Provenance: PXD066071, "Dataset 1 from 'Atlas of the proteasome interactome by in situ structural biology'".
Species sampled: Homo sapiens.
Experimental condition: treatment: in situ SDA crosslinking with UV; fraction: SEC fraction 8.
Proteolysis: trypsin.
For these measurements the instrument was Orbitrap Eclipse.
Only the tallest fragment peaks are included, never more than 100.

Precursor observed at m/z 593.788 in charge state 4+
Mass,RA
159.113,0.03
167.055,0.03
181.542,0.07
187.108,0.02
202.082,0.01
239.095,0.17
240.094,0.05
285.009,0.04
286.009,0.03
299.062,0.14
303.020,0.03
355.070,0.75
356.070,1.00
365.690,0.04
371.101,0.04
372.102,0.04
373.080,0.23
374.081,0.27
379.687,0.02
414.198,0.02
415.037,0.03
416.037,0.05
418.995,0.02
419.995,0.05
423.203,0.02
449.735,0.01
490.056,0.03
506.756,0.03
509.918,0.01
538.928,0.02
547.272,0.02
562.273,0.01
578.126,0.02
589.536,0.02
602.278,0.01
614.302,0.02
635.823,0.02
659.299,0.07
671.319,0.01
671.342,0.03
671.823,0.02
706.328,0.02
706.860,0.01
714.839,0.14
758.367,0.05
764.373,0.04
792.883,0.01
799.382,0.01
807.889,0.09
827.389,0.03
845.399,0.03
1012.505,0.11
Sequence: AGKEESGVSVSNSQPTNESHSIK, strong, 90%
Mods: none; Share of listed intensity explained: 20%; Source protein: Equilibrative nucleoside transporter 1 (SLC29A1, Q99808); Residues: 261-283; Organism: Homo sapiens; Measured neutral mass: 2371.123 Da
Fragment ions: 379.687 b(8)^2+ | 414.198 b(9)-18^2+ | 423.203 b(9)^2+ | 506.756 y(9)^2+ | 509.918 y(14)^3+ | 538.928 y(15)^3+ | 562.273 y(10)-17^2+ | 589.536 p-17^4+ | 602.278 b(6) | 614.302 y(11)^2+ | 659.299 b(7) | 671.319 y(12)^2+ | 671.823 y(12)^2+ M+1 | 706.328 y(13)-17^2+ | 714.839 y(13)^2+ | 758.367 b(8) | 764.373 y(14)^2+ | 799.382 y(15)-17^2+ | 807.889 y(15)^2+ | 827.389 b(9)-18 | 845.399 b(9) | 1012.505 y(9)